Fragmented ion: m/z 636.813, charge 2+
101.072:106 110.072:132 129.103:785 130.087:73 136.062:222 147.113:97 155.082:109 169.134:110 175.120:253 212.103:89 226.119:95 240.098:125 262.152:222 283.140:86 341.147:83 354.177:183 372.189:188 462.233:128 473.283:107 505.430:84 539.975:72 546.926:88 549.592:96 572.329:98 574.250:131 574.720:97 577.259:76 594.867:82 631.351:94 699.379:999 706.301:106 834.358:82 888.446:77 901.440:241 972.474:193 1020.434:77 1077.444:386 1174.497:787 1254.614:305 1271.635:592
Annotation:
175.120  y1 +R
473.283  y5
699.379  y7 +PE
901.440  y9 +SD
972.474  y10 +A
372.189  b4
574.250  b6 +SD
283.140  b3-H2O
354.177  b4-H2O
Interpretation: GDKASDPEAGVAR, probability 0.90
PTMs: none
Chemical formula: C51H85N17O21
Theoretical neutral mass: 1271.6106 Da
Share of listed intensity explained: 30%
Bond coverage: 5 of 12
Stretches of unproven order: G1-K3, S5-D6, P7-E8, A9-A12

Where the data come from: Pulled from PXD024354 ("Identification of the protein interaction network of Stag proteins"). The sample under study is from Homo sapiens. Sample conditions: strain: HCT116 RAD21-mAID-mClover OsTIR1; material: chromatin-bound protein immunoprecipitate. Proteins were proteolysed with trypsin. Spectrometer: Q Exactive. Fragment m/z values are singly charged equivalents where a charge could be assigned, and as recorded otherwise.